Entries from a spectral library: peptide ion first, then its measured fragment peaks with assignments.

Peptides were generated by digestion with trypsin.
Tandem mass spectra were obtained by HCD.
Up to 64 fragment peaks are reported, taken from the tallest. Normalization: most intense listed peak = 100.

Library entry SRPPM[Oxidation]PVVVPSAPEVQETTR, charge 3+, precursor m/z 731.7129
  110.072	11.46
  120.081	10.44
  129.102	12.45
  136.076	9.01
  147.113	3.34
  167.082	19.59 (PS-18 internal)
  169.134	22.22 (PV-28 internal)
  173.129	3.33
  175.119	20.74 (y1)
  185.092	11.39 (PS internal)
  197.129	9.42 (PV internal)
  199.108	4.42 (PE-28 internal)
  227.102	16.14 (PE internal)
  238.118	21.33 (PSA-18 internal)
  240.098	4.24
  243.134	4.60
  246.156	20.67
  256.129	7.15 (PSA internal)
  293.144	4.26 (b5^2)
  296.197	4.07 (PVV internal)
  377.209	19.19
  391.205	25.61 (b7^2)
  426.162	3.92
  426.742	3.77
  440.740	21.55 (b8^2)
  470.272	17.24
  480.243	36.84 (y8^2)
  490.272	7.80 (b9^2)
  490.776	7.98 (b9^2 iso1)
  541.296	3.38
  585.282	28.37 (b5)
  607.803	11.50 (y11^2)
  632.300	3.56
  634.316	17.43 (y5)
  672.405	3.30
  684.352	8.00
  733.384	33.33 (y6)
  755.144	5.94
  763.374	17.49
  781.403	10.13 (b7)
  816.476	9.70 (b8-64)
  852.478	9.57 (a8)
  862.424	13.23 (y7)
  880.470	35.55 (b8)
  887.546	23.96
  888.388	8.15
  915.541	22.20 (b9-64)
  951.543	17.44 (a9)
  959.479	100.00 (y8)
  979.542	41.82 (b9)
  1001.475	4.23
  1030.518	13.99 (y9)
  1088.508	9.56
  1094.599	7.89
  1117.553	21.30 (y10)
  1142.671	8.45
  1159.547	3.37
  1170.663	3.86 (b12-64)
  1196.592	4.15 (y11-18)
  1206.661	4.40 (a12)
  1214.602	78.47 (y11)
  1234.663	7.99 (b12)
  1313.672	8.95 (y12)
  1412.727	3.43 (y13)
P(correct): 0.99

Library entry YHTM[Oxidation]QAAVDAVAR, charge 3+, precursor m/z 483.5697
  101.072	8.01 (Q immonium)
  110.072	16.99 (H immonium)
  120.081	18.90
  129.103	18.75
  130.087	4.74
  136.076	11.46 (Y immonium)
  143.118	11.09 (AV-28 internal)
  147.113	8.37
  158.093	7.56 (y1-17)
  159.077	6.67 (DA-28 internal)
  166.087	4.99
  169.134	6.32
  171.113	9.10 (AV internal)
  175.119	47.61 (y1)
  187.072	5.44 (DA internal)
  191.118	7.41
  197.129	3.78
  214.251	21.12
  215.103	6.95 (VD internal)
  229.130	13.79 (y2-17)
  233.132	11.43
  246.156	14.55 (y2)
  251.625	6.64
  283.624	10.03
  286.140	14.34 (AVD internal)
  301.130	20.14 (b2)
  307.140	5.62
  328.198	3.90 (y3-17)
  339.140	9.94 (b5^2)
  345.225	18.05 (y3)
  352.147	8.29
  357.176	6.70 (AAVD internal)
  360.661	5.58
  374.658	7.18 (b6^2)
  375.235	3.67
  377.149	4.87 (TM[Oxidation]Q internal)
  402.178	9.12 (b3)
  416.262	69.48 (y4)
  473.285	5.88
  506.283	4.47
  514.263	3.71 (y5-17)
  531.203	3.75 (b4-18)
  531.289	100.00 (y5)
  542.305	4.99
  549.212	13.33 (b4)
  566.240	17.38
  601.344	7.57
  630.358	52.59 (y6)
  659.261	4.50 (b5-18)
  677.272	28.98 (b5)
  684.310	3.78 (b6-64)
  684.379	6.66
  701.395	36.67 (y7)
  705.354	14.36
  720.313	4.02 (a6)
  726.390	4.07
  730.298	4.81 (b6-18)
  731.430	5.79
  748.308	19.96 (b6)
  748.378	4.78
  755.348	5.01 (b7-64)
  772.432	4.97 (y8)
  801.335	4.41 (b7-18)
  819.345	17.24 (b7)
P(correct): 0.98

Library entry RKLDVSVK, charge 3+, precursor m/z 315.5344
  110.072	9.84
  112.088	3.60 (R-17 immonium)
  115.087	2.07
  120.081	11.46
  127.087	1.97
  129.066	5.66
  129.103	100.00 (y1-18)
  130.087	33.86 (y1-17)
  136.076	2.28
  141.103	7.75
  143.118	11.30
  147.113	27.83 (y1)
  155.118	10.36
  157.109	7.37
  157.134	2.81
  158.093	7.46
  159.113	12.79
  169.097	13.12
  174.135	2.68
  175.119	38.99
  183.114	17.43
  187.108	9.63
  190.643	6.03 (b3-18^2)
  197.093	2.14
  197.165	5.65
  200.140	35.82
  211.109	2.54
  214.119	6.21
  216.565	25.76
  228.135	9.77
  229.130	5.96
  234.159	6.12
  242.187	1.96
  246.157	38.84
  246.181	4.97 (y2)
  253.167	3.51
  285.204	7.22 (b2)
  286.151	2.18
  292.698	5.46
  303.680	2.58
  333.214	9.80 (y3)
  338.183	2.93
  339.207	2.57
  355.209	42.63
  359.241	15.21
  374.241	2.85
  382.725	1.99
  398.289	2.83 (b3)
  419.208	28.98
  432.281	3.31 (y4)
  479.299	2.58
  483.303	13.44
  495.305	2.68 (b4-18)
  496.291	2.13 (b4-17)
  513.315	16.85 (b4)
  547.305	10.27 (y5)
  550.337	3.07
  554.341	24.66
  582.337	6.95
  600.345	3.07
  612.384	2.71 (b5)
  618.341	10.92
  681.404	7.38 (b6-18)
  699.417	7.16 (b6)
P(correct): 0.99

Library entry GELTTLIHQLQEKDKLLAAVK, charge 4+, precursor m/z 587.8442
  102.055	21.23 (E immonium)
  110.072	25.95 (H immonium)
  120.081	20.57
  124.040	19.96
  129.102	44.53 (y1-18)
  130.086	36.94 (y1-17)
  141.066	78.08
  142.123	15.15
  147.113	47.07 (y1)
  159.077	100.00 (a2)
  175.109	11.71 (TT-28 internal)
  175.119	10.68
  185.092	11.54 (TT-18 internal)
  187.071	80.71 (b2)
  187.144	41.38 (LT-28 internal)
  197.129	27.59 (LT-18 internal)
  199.181	11.96
  203.103	9.99 (TT internal)
  215.139	62.55 (LT internal)
  240.134	8.89
  243.134	23.49 (EL internal)
  246.181	20.39 (y2)
  251.150	14.14 (IH internal)
  254.150	9.09
  266.124	15.77 (HQ internal)
  298.176	53.71 (LTT-18 internal)
  316.187	15.32 (LTT internal)
  317.219	15.25 (y3)
  379.209	15.62 (IHQ internal)
  388.255	18.31 (y4)
  411.261	9.02
  429.271	12.29 (LTTL internal)
  501.339	14.06 (y5)
  540.985	33.33 (y14^3)
  578.680	13.94 (y15^3)
  614.424	13.59 (y6)
  616.377	14.20 (y16^3)
  650.061	12.31 (y17^3)
  650.393	21.17 (y17^3 iso1)
  678.414	12.76 (y12^2)
  683.741	21.67 (y18^3)
  684.075	30.74 (y18^3 iso1)
  687.400	9.63
  688.391	10.66
  720.404	42.82
  721.770	12.66
  733.439	9.41 (y13-18^2)
  733.934	21.12 (y13-17^2)
  737.922	22.80
  742.444	17.80 (y13^2)
  742.520	14.53 (y7)
  801.969	8.28 (y14-18^2)
  807.471	8.68
  810.974	68.51 (y14^2)
  819.472	31.01
  851.999	11.98
  857.545	24.88 (y8)
  867.517	48.49 (y15^2)
  902.031	8.64
  924.059	12.99 (y16^2)
  924.557	18.18 (y16^2 iso1)
  932.556	9.04
  974.584	19.86 (y17^2)
  1355.824	11.38 (y12)
P(correct): 0.99

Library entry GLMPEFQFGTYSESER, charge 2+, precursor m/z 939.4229
  104.053	35.00 (M immonium)
  110.072	5.91
  120.081	24.91 (F immonium)
  129.102	13.76
  136.076	10.09 (Y immonium)
  143.118	18.61 (a2)
  147.113	10.13
  171.113	23.23 (b2)
  173.129	14.62
  175.119	28.11 (y1)
  199.108	31.41 (PE-28 internal)
  201.123	23.59
  211.144	11.97
  227.103	80.21 (PE internal)
  242.150	9.83
  258.145	28.28
  276.134	14.61 (FQ internal)
  315.130	13.08
  324.228	30.02
  355.197	11.09
  358.143	11.19 (MPE internal)
  359.266	22.71
  371.229	13.99
  374.170	30.70 (y3-17)
  391.196	27.78 (y3)
  395.302	5.83
  423.296	25.02
  468.282	20.24
  502.231	24.91 (y4-18)
  520.234	5.60 (y4)
  553.370	5.71
  569.402	100.00
  581.368	26.19
  607.269	26.48 (y5)
  649.300	10.29 (PEFQF internal)
  666.455	13.17
  680.435	15.10
  682.486	13.68
  694.450	30.84
  755.282	11.21
  765.524	5.59
  770.331	24.81 (y6)
  780.345	11.37
  788.848	32.75 (y13^2)
  793.518	19.76
  814.574	15.62
  857.448	10.09
  871.378	18.87 (y7)
  883.348	11.13
  928.402	97.25 (y8)
  997.430	11.01
  1075.469	95.95 (y9)
  1111.449	8.79
  1112.466	12.21
  1186.502	19.00 (y10-17)
  1203.528	52.23 (y10)
  1239.525	13.47
  1240.518	26.86
  1326.542	17.68
  1327.554	28.63
  1350.595	54.05 (y11)
  1474.622	6.16
  1479.629	17.77 (y12)
  1576.690	65.57 (y13)
P(correct): 0.99